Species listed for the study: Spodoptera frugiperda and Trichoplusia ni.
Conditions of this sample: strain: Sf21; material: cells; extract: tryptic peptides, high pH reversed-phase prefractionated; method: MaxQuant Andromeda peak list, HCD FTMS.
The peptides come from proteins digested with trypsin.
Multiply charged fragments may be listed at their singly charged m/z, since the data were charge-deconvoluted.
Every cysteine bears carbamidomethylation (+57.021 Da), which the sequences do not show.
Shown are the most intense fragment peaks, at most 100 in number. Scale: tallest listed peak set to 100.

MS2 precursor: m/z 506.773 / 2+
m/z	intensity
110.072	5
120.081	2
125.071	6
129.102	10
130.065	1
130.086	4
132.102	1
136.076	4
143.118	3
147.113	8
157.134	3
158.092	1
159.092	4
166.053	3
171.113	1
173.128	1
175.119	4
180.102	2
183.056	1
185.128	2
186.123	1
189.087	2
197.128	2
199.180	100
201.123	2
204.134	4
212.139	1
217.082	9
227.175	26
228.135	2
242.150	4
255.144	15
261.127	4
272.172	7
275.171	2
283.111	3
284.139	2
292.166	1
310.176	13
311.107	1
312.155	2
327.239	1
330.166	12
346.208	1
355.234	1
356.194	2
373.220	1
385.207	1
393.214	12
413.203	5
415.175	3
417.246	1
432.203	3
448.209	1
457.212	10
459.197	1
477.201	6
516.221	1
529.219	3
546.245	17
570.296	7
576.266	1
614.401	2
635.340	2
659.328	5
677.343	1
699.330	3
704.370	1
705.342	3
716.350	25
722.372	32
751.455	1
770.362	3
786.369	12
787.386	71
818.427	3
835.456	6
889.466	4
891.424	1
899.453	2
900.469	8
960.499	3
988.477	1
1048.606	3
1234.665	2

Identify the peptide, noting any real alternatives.
* IISEIM(ox)YK, probability 99%

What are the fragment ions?
129.102 y1-H2O; 130.086 y1-NH3; 136.076 imm(Y); 147.113 y1; 199.180 a2; 227.175 b2; 292.166 y2-H2O; 310.176 y2; 312.155 int. ISE-H2O; 330.166 int. ISE; 393.214 y3-CH4SO; 457.212 y3; 477.201 int. SEIM(ox); 570.296 y4; 635.340 y5-CH4SO; 722.372 y6-CH4SO; 786.369 y6; 835.456 y7-CH4SO; 899.453 y7

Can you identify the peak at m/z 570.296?
Peak at m/z 570.296, assigned y4: the last 4 residues (IMYK), charge 1+.